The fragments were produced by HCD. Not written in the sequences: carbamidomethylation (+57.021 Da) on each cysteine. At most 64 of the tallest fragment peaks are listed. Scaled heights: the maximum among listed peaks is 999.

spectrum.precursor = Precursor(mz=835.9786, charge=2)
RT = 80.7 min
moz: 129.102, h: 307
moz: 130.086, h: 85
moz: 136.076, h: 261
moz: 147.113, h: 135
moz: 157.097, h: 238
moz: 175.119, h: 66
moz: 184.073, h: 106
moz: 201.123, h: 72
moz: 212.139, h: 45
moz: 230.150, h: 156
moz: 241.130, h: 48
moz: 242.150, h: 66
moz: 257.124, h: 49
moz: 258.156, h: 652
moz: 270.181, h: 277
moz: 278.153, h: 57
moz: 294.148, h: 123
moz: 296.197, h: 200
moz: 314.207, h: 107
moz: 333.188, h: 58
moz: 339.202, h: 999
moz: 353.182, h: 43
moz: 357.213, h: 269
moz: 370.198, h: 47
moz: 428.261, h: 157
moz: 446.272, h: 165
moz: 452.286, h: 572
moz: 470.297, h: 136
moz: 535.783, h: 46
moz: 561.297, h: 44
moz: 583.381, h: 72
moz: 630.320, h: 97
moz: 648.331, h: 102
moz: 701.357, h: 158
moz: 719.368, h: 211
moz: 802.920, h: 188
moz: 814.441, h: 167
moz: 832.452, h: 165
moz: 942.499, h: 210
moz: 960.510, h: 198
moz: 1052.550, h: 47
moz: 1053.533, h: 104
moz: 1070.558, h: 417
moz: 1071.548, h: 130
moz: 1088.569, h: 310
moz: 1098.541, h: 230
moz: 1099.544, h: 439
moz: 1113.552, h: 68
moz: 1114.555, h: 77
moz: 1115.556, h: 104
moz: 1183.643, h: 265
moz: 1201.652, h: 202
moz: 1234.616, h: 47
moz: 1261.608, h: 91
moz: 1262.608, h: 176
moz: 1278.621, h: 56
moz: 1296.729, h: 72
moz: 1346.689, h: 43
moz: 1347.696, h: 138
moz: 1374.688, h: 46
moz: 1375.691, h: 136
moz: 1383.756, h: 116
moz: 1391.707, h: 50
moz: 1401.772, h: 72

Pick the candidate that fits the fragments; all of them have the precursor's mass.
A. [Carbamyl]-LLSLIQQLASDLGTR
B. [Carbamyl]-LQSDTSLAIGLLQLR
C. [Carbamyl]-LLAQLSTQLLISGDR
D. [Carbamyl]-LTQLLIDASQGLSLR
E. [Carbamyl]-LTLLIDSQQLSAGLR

A.

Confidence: 99%
Ions assigned:
- a1, 129.102
- b1, 157.097
- y1, 175.119
- internal LS, 201.123
- internal IQ, 242.150
- internal QQ, 257.124
- y2-H2O, 258.156
- b2, 270.181
- internal LSL-H2O, 296.197
- internal LSL, 314.207
- y3, 333.188
- b3-H2O, 339.202
- b3, 357.213
- y4-H2O, 428.261
- y4, 446.272
- b4-H2O, 452.286
- b4, 470.297
- y10-H2O++, 535.783
- y5, 561.297
- b5, 583.381
- y6-H2O, 630.320
- y6, 648.331
- y7-H2O, 701.357
- y7, 719.368
- y8-H2O, 814.441
- y8, 832.452
- y9-H2O, 942.499
- y9, 960.510
- y10-H2O, 1070.558
- y10-NH3, 1071.548
- y10, 1088.569
- y11-H2O, 1183.643
- y11, 1201.652
- y12-H2O, 1296.729
- y13-H2O, 1383.756
- y13, 1401.772